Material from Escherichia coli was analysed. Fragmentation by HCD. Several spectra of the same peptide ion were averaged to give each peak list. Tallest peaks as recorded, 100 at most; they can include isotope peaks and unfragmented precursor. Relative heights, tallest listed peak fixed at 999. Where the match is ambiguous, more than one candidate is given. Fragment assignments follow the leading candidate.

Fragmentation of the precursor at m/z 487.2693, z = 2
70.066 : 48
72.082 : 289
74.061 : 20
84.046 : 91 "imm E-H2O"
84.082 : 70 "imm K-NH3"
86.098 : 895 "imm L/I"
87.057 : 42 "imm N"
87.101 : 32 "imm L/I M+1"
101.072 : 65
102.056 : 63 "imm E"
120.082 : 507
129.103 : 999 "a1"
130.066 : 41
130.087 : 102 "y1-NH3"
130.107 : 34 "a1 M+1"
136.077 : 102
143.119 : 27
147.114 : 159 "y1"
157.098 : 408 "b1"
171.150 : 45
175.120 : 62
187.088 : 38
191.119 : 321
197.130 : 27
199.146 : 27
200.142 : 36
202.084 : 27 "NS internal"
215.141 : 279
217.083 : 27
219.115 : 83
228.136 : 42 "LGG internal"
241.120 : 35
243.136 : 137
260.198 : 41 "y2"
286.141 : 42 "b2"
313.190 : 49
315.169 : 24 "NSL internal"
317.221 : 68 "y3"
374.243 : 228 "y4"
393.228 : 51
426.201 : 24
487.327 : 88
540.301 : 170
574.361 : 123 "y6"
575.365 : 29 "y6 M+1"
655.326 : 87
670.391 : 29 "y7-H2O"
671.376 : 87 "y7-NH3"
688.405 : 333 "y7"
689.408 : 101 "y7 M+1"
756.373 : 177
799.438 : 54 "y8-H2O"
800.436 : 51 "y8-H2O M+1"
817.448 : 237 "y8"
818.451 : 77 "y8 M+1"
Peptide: (carb)-LENSLGGIK
Posterior probability: 99%
Mods: carbamylation on the N-terminus | Formula: C41H72N12O15 | Calculated monoisotopic mass: 972.5240 Da | Share of listed intensity explained: 61% | From protein: Small ribosomal subunit protein uS2 (rpsB, P0A7V0) | Protein's organism: Escherichia coli | Order taken from the database: S4-L5